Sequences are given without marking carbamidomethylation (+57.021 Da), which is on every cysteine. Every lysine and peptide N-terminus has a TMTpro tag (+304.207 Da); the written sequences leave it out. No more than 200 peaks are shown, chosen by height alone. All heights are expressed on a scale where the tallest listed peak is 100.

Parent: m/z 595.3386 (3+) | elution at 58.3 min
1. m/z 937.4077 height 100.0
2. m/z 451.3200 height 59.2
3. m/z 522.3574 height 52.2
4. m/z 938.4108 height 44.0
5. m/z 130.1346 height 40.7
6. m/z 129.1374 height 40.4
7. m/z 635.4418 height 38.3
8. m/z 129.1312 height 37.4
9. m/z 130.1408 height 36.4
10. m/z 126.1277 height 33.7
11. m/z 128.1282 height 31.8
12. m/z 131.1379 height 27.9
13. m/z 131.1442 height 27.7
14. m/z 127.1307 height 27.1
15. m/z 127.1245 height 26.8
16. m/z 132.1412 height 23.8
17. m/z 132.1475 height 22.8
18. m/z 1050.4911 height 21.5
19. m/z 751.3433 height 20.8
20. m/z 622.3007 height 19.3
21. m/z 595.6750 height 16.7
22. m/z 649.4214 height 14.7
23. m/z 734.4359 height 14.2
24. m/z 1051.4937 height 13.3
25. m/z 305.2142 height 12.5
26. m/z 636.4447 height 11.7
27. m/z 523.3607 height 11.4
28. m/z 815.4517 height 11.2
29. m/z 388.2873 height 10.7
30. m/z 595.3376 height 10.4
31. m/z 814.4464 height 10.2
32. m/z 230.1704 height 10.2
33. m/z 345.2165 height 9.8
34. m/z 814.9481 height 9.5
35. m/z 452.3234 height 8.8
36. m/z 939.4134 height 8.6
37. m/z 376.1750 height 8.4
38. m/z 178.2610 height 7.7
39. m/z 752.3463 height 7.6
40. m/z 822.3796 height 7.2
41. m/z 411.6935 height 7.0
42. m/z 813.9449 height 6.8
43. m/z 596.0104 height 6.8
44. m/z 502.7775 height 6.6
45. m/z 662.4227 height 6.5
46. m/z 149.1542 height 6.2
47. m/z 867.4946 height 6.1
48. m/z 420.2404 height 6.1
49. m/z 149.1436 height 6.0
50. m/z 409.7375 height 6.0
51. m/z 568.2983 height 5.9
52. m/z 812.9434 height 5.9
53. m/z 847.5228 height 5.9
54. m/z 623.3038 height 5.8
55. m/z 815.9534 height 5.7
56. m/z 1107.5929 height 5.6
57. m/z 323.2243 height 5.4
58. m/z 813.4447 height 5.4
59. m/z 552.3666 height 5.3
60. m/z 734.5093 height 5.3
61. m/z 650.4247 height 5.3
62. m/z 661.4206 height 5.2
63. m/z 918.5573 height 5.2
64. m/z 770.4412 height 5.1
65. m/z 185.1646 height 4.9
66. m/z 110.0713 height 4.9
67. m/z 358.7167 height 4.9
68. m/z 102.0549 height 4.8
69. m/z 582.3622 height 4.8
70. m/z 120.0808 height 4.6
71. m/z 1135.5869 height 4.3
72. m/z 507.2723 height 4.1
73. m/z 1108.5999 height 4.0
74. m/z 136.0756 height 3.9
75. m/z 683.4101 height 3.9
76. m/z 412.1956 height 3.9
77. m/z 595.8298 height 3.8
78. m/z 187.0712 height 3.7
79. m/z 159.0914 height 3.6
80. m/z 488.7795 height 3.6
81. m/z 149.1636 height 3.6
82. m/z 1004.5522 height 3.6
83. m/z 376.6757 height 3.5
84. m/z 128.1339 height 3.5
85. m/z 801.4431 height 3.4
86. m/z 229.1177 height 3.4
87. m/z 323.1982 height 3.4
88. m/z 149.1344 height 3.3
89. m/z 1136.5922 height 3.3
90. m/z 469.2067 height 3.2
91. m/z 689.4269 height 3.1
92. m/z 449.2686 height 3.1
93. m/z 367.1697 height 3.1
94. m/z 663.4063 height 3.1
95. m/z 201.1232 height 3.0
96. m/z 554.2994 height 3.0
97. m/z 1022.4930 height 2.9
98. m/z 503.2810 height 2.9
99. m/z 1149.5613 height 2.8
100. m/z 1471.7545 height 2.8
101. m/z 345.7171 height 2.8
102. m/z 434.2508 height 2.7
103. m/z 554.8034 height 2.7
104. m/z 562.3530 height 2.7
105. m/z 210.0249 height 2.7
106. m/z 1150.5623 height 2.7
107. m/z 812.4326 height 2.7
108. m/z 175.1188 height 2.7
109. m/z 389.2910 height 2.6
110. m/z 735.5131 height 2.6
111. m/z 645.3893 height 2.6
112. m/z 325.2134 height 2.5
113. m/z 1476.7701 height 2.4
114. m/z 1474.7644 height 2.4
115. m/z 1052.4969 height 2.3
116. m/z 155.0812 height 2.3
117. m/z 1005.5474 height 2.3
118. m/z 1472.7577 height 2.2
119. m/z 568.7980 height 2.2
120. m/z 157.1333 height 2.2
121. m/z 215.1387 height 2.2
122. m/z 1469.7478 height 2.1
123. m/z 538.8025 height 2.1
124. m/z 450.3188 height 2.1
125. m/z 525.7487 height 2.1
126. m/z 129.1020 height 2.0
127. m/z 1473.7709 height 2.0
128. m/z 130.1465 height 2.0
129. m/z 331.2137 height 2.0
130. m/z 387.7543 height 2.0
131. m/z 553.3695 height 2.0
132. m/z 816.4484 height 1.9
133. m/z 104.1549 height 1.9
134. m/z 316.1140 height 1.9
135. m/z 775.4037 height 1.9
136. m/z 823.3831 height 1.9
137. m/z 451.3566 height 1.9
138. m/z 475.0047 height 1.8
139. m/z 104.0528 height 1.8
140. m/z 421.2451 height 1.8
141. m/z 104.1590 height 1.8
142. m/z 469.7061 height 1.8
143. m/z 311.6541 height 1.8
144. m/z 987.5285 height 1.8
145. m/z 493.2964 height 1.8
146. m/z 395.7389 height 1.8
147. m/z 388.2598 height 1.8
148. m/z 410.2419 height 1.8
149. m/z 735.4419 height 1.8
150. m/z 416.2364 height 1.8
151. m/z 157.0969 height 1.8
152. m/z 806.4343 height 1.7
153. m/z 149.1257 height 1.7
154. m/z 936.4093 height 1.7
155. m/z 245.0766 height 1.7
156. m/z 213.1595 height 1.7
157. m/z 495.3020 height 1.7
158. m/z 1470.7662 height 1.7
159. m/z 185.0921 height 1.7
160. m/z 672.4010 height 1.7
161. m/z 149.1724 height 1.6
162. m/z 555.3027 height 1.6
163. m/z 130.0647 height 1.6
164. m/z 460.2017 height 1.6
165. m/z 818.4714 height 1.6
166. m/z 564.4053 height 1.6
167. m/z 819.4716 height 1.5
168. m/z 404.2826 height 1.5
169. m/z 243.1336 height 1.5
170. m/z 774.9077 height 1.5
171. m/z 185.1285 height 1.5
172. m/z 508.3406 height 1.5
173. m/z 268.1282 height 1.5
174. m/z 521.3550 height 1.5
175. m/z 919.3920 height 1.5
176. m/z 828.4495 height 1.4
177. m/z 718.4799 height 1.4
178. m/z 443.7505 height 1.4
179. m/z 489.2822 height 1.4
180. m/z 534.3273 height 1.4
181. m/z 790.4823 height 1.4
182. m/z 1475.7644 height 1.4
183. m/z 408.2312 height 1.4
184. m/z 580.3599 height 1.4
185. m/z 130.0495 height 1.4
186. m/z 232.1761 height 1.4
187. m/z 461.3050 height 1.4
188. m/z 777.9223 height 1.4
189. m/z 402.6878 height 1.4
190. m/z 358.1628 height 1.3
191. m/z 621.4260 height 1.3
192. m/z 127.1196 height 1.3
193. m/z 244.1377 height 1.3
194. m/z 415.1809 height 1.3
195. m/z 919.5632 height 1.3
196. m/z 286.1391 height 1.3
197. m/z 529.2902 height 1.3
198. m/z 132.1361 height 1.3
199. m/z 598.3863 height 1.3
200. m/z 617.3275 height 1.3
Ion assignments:
immonium E: 102.05
tag reporter: 126.13
tag reporter: 127.12
tag reporter: 127.12
tag reporter: 127.13
tag reporter: 128.13
tag reporter: 128.13
tag reporter: 129.13
tag reporter: 129.14
tag reporter: 130.13
tag reporter: 130.14
tag reporter: 130.15
tag reporter: 131.14
tag reporter: 131.14
tag reporter: 132.14
tag reporter: 132.14
tag reporter: 132.15
internal LA-CO: 157.13
internal LA: 185.13
internal LV-CO: 185.16
internal AD: 187.07
internal DL-CO: 201.12
internal LV: 213.16
internal DL: 229.12
internal DE: 245.08
cleaved tag: 305.21
internal DEA: 316.11
b1: 420.24
b1 iso1: 421.25
y1: 451.32
y1 iso1: 452.32
b2: 507.27
y2: 522.36
y2 iso1: 523.36
precursor+++: 595.34
precursor+++ iso1: 595.68
precursor+++ iso2: 596.01
b3: 622.30
b3 iso1: 623.30
y3: 635.44
y3 iso1: 636.44
y4: 734.51
y4 iso1: 735.51
b4: 751.34
b4 iso1: 752.35
b5: 822.38
b5 iso1: 823.38
b6-H2O: 919.39
b6: 937.41
b6 iso1: 938.41
b6 iso2: 939.41
a7: 1022.49
b7: 1050.49
b7 iso1: 1051.49
b7 iso2: 1052.50
b8: 1149.56
b8 iso1: 1150.56
Hits:
* DSDEADLVLAK, probability 0.99
Modified residues: only the fixed ones; Chemical formula: C65[13C]14H132N14[15N]4O27; Explained intensity: 66%; Bonds covered: 10 of 10; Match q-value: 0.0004; Source protein: Chromobox protein homolog 3 (Cbx3, P23198); Location: 144-154; Observed mass: 1782.994 Da; Stretches of unproven order: none

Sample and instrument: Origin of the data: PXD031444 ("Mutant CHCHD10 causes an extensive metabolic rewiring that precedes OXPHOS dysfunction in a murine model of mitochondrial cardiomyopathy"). The sample was taken from Mus musculus. Conditions of this sample: material: heart. enzyme=trypsin. Mass spectrometer Orbitrap Fusion Lumos, fragmentation HCD.